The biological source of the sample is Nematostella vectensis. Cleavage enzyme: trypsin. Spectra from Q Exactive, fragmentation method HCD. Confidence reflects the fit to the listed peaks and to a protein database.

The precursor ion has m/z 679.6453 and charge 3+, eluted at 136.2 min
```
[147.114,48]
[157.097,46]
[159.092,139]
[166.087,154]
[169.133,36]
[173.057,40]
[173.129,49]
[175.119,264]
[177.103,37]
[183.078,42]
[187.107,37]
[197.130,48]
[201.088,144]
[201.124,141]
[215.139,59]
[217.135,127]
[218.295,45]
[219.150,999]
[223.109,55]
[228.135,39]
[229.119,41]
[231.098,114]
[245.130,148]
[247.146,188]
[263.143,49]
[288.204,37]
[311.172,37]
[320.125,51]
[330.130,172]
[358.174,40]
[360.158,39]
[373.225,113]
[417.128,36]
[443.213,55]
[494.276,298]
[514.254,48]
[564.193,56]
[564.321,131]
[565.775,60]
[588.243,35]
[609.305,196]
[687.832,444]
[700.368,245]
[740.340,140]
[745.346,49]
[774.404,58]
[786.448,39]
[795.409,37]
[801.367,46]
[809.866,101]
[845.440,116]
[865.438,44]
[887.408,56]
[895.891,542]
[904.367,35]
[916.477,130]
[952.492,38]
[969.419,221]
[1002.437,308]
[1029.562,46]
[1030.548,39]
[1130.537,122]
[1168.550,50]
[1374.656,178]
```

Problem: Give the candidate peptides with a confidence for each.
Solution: VFGDEDPFKDFMDTAFR
Conf.: confident

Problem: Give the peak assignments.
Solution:
* 173.057 = int. GD
* 175.119 = y1
* 217.135 = int. PF-CO
* 219.150 = a2
* 245.130 = int. PF
* 247.146 = b2
* 320.125 = int. FGD
* 360.158 = int. DPF
* 373.225 = int. PFK
* 417.128 = int. GDED
* 494.276 = y4
* 565.775 = y9++
* 609.305 = y5
* 687.832 = y11++
* 740.340 = y6
* 745.346 = y12++
* 809.866 = y13++
* 887.408 = y7
* 895.891 = y15++
* 969.419 = y16++
* 1002.437 = y8
* 1130.537 = y9
* 1374.656 = y11

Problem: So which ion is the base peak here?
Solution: Peak at m/z 219.150, assigned a2: the first 2 residues (VF), charge 1+, minus CO.

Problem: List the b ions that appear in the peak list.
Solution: b2.

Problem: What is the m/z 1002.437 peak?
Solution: The identity of the m/z 1002.437 peak is y8: the last 8 residues (DFMDTAFR), charge 1+.